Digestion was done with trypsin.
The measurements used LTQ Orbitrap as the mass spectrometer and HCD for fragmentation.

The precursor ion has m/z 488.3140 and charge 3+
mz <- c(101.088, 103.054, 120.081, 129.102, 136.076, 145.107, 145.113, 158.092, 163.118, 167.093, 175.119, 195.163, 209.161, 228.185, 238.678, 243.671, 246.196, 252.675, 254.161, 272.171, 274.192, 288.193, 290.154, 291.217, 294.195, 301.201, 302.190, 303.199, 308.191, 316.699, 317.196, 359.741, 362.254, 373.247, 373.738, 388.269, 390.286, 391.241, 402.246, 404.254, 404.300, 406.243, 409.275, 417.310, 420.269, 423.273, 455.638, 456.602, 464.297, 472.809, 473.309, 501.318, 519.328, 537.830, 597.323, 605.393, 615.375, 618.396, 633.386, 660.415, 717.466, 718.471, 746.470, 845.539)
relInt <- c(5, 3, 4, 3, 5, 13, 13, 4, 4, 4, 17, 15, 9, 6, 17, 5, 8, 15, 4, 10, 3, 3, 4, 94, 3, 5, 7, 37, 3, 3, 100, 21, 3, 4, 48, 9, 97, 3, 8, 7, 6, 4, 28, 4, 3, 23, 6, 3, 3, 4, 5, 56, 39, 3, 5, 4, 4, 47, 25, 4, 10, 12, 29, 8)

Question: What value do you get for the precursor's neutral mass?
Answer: Taking the proton mass 1.00728 off the m/z and then multiplying by 3 gives 1461.920 Da.

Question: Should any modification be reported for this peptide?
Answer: Reportable modification: yes; an iTRAQ 4-plex tag on the N-terminus, an iTRAQ 4-plex tag on K1 and an iTRAQ 4-plex tag on K9.

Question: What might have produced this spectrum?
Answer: {"[iTRAQ4plex]-K[iTRAQ4plex]SELVVEVK[iTRAQ4plex]": "99%"}

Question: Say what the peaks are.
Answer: b(3)(2+) 317.196, y(2) 390.286, y(1) 291.217, y(3)-H2O 501.318, b(4)(2+) 373.738, y(4) 618.396, y(3) 519.328, b(4) 746.470, b(3) 633.386, b(5)(2+) 423.273, b(2)(2+) 252.675, a(4) 718.471, y(5) 717.466, b(1)(2+) 209.161, b(5) 845.539, b(2)-H2O(2+) 243.671, b(1) 417.310, b(6)(2+) 472.809, b(3)-H2O 615.375, a(3) 605.393, y(1)-NH3 274.192, b(3)-H2O(2+) 308.191, b(6)-NH3(2+) 464.297

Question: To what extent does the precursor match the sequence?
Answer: The calculated m/z is 488.3117, so the error is +4.8 ppm.